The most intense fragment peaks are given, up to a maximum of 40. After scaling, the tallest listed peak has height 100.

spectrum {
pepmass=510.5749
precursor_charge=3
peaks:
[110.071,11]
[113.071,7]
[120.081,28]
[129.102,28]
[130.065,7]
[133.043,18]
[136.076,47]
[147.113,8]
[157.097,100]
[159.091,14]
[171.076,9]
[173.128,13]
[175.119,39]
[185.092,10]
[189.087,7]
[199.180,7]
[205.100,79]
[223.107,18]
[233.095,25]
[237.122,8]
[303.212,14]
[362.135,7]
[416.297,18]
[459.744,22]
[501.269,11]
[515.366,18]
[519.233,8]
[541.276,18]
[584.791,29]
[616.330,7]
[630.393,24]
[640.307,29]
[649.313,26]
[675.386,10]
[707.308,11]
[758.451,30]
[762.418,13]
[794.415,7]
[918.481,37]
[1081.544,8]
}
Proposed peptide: TMESYC(+57.02)QDVLKR (0.99)
Mods: carbamidomethylation on C6
Theoretical neutral mass: 1528.7014 Da
Matched intensity: 59%
Cleavages seen: 10 of 11
Protein match: Guanine nucleotide-binding protein-like 3-like protein (Gnl3l, Q6PGG6)
Protein positions: 77-88
Order not shown by the fragments: T1-M2
Peak identities: 133.04 = immonium C(cam); 136.08 = immonium Y; 175.12 = y1; 205.10 = a2; 233.10 = b2; 303.21 = y2; 362.14 = b3; 416.30 = y3; 459.74 = y7^2; 515.37 = y4; 541.28 = y8^2; 584.79 = y9^2; 630.39 = y5; 640.31 = y10-H2O^2; 649.31 = y10^2; 758.45 = y6; 918.48 = y7; 1081.54 = y8

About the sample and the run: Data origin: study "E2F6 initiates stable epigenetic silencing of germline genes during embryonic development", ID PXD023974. Sample species: Mus musculus. The sample: strain: E14TG2a embryonic stem cells; material: nuclear extract; genotype: control (no tagged E2F6); treatment: anti-HA immunoprecipitation. Run on Q Exactive Plus.